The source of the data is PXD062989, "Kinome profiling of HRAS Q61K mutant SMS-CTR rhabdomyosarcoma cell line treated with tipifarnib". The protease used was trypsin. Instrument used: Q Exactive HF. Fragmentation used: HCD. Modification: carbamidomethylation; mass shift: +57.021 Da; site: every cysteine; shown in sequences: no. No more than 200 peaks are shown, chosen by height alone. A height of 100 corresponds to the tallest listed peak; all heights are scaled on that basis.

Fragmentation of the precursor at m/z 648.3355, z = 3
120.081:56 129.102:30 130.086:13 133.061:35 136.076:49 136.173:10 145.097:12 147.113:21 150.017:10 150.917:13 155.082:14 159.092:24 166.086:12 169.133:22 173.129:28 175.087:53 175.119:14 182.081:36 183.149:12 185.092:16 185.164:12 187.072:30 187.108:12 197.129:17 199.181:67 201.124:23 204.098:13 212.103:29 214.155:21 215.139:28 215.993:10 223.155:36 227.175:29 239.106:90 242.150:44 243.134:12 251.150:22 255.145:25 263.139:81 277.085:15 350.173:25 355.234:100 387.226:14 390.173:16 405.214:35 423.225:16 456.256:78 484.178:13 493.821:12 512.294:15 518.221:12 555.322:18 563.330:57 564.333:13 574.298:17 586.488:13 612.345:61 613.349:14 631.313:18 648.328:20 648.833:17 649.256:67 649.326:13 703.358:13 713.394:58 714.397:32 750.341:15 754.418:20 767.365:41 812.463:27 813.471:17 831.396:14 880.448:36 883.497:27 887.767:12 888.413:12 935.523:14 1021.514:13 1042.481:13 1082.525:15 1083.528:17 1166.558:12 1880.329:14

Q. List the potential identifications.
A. M[Oxidation]ELLQAEGATAVTGVPSPR
Estimated probability: 0.99

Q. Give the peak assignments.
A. 456.256 (y4), 612.345 (y6), 713.394 (y7), 714.397 (y7 isotope), 812.463 (y8), 883.497 (y9), 255.145 (y2-NH3), 631.313 (b5), 555.322 (y5), 813.471 (y8 isotope), 390.173 (b3), 277.085 (b2), 175.119 (y1), 831.396 (b7), 613.349 (y6 isotope), 1042.481 (b10-H2O), 888.413 (b8)

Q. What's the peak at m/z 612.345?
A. Assignment for m/z 612.345: y6, i.e. the last 6 residues (GVPSPR), charge 1+.